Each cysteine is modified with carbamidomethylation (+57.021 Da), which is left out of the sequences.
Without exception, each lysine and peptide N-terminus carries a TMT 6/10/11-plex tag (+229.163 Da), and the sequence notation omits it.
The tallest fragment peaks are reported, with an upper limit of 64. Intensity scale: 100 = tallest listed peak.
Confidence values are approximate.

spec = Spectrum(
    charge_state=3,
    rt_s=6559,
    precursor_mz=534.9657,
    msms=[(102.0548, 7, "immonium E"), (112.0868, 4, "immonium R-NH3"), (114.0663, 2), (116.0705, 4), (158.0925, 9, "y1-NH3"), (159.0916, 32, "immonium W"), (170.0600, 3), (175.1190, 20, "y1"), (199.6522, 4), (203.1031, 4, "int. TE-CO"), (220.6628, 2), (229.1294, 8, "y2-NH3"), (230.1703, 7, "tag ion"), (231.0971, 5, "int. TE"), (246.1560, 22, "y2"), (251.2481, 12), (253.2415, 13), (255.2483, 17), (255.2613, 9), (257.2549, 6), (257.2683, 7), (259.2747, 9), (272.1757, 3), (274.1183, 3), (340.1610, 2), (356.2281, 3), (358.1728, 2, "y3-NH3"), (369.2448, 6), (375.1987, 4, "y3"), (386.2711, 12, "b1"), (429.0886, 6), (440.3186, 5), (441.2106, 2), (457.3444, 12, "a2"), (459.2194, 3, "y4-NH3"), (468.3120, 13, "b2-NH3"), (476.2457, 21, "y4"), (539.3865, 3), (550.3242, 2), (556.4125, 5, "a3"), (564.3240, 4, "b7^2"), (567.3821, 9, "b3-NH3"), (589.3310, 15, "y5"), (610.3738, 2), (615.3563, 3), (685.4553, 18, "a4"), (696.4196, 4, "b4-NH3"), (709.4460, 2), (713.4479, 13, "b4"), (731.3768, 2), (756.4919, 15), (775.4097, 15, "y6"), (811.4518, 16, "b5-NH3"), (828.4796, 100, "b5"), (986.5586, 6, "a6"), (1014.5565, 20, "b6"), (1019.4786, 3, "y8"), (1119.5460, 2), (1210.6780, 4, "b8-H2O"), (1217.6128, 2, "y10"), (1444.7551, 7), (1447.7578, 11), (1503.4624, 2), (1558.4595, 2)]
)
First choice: RVVEDWLTEAR
Estimated confidence: 0.99
PTMs: only the fixed ones
Elemental formula: C68[13C]4H116N19[15N]O21
Calculated monoisotopic mass: 1601.8728 Da
Mass error: +1.5 ppm
Explained intensity: 71%
Backbone bonds with an ion: 9 of 10
Source protein: MICOS complex subunit MIC60 (A0A3Q2DCU4)
Position in protein: 637-647
Species: Cyprinodon variegatus
Neutral mass: 1601.875 Da
Stretches of unproven order: none

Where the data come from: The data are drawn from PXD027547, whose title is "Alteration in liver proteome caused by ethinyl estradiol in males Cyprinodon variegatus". Organism of origin: Cyprinodon variegatus. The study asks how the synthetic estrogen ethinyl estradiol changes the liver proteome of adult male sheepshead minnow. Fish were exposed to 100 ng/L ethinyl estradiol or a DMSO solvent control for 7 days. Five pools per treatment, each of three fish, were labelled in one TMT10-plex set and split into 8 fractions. The sample: run type: fraction series; material: liver; sex: male; TMT mix: 5 ethinyl estradiol 100 ng/L pools and 5 solvent control (DMSO) pools; time: 7 days exposure. The protein sample was treated with trypsin for digestion. The peptides were measured on LTQ Orbitrap Elite.